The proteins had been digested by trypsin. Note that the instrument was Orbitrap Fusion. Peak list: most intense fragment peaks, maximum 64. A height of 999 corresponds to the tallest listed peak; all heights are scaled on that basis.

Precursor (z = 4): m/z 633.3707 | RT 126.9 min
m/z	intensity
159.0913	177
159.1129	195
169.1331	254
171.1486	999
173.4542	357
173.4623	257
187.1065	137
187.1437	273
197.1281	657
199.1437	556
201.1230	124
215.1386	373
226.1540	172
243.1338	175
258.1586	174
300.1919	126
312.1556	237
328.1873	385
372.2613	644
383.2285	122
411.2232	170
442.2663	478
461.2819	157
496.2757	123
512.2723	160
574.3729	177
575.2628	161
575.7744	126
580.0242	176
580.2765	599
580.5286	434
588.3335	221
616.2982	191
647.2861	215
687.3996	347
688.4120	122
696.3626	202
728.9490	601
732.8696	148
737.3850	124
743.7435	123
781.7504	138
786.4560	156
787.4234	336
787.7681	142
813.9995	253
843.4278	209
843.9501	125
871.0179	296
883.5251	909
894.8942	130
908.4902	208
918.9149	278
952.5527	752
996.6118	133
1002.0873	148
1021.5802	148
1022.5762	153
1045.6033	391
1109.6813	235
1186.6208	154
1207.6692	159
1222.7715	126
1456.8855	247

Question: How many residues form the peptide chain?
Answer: 23 residues in total.

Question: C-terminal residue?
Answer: K, lysine.

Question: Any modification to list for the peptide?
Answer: No reportable modification.

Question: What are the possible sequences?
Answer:
1) VVELSVYNGIPHLLIPVVTDPKK | 99%

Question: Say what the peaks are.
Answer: 372.2613 = y3, 588.3335 = y5, 687.3996 = y6, 883.5251 = y8, 442.2663 = y8(2+), 996.6118 = y9, 1109.6813 = y10, 1222.7715 = y11, 1456.8855 = y13, 728.9490 = y13(2+), 813.9995 = y15(2+), 871.0179 = y16(2+), 952.5527 = y17(2+), 1002.0873 = y18(2+), 1045.6033 = y19(2+), 199.1437 = b2, 328.1873 = b3, 1207.6692 = y22-NH3(2+), 171.1486 = a2, 300.1919 = a3, 159.1129 = int(SV-CO), 169.1331 = int(PV-CO), 187.1065 = int(SV), 197.1281 = int(PV), 201.1230 = int(LS), 215.1386 = int(EL-CO), 226.1540 = int(PK), 243.1338 = int(EL), 512.2723 = int(PVVTD), 574.3729 = int(PHLLI)